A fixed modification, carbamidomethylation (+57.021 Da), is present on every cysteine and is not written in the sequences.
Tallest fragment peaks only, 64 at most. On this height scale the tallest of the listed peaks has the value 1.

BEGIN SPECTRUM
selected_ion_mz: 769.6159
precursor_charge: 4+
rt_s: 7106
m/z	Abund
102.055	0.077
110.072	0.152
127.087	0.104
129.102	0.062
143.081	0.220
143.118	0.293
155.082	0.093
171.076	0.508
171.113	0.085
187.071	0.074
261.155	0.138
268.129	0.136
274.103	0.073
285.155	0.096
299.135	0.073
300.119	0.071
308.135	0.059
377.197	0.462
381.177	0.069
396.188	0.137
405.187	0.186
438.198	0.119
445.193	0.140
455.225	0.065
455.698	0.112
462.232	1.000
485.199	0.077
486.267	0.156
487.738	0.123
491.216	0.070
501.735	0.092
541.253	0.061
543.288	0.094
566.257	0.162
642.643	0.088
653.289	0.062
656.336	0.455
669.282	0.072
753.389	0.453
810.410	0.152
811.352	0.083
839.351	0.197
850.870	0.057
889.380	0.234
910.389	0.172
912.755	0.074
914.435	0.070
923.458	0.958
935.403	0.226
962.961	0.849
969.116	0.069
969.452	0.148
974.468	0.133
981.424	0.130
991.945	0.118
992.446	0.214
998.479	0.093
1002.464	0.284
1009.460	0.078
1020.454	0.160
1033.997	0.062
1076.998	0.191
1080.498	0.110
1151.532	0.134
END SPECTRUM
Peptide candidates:
1) GLP[Oxidation]GPP[Oxidation]GQSGEAAPP[Oxidation]GHP[Oxidation]GEQGIP[Oxidation]GPP[Oxidation]GPQGGK - very low, 30%
2) other - moderate, 70%
Precursor neutral mass: 3074.434 Da
Peak assignments:
| m/z | ion |
|---|---|
| 261.155 | y3+ |
| 486.267 | y5+ |
| 543.288 | y6+ |
| 656.336 | y7+ |
| 753.389 | y8+ |
| 377.197 | y8++ |
| 810.410 | y9+ |
| 923.458 | y10+ |
| 462.232 | y10++ |
| 914.435 | y19++ |
| 962.961 | y20++ |
| 998.479 | y21++ |
| 1033.997 | y22++ |
| 969.116 | y31+++ |
| 171.113 | b2+ |
| 1009.460 | b11+ |
| 1080.498 | b12+ |
| 1151.532 | b13+ |
| 991.945 | b21++ |
| 1020.454 | b22++ |
| 1076.998 | b23++ |
| 129.102 | y1-H2O+ |
| 143.118 | a2+ |
| 127.087 | int(GP-CO) |
| 143.081 | int(AA) |
| 155.082 | int(GP) |
| 171.076 | int(P[Oxidation]G) |
| 187.071 | int(GE) |
| 268.129 | int(P[Oxidation]GP) |
| 274.103 | int(SGE) |
| 299.135 | int(P[Oxidation]GQ) |
| 300.119 | int(P[Oxidation]GE) |
| 308.135 | int(P[Oxidation]GH) |
| 381.177 | int(P[Oxidation]GPP[Oxidation]) |
| 396.188 | int(PP[Oxidation]GQ) |
| 405.187 | int(PP[Oxidation]GH) |
| 438.198 | int(P[Oxidation]GPP[Oxidation]G) |
| 485.199 | int(P[Oxidation]GEQG) |
| 566.257 | int(P[Oxidation]GPP[Oxidation]GQ) |
| 102.055 | imm. E |
| 110.072 | imm. H |
| 969.452 | y31+++ isotope |
| 992.446 | b21++ isotope |

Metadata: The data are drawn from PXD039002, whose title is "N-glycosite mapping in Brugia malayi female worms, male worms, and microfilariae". Material from Brugia malayi was analysed. Sample details: material: whole worms; time: adult male; treatment: PNGase F deglycosylation in 18O water; extract: total tryptic peptides (no enrichment). The protease here was trypsin. Spectra were acquired on Q Exactive.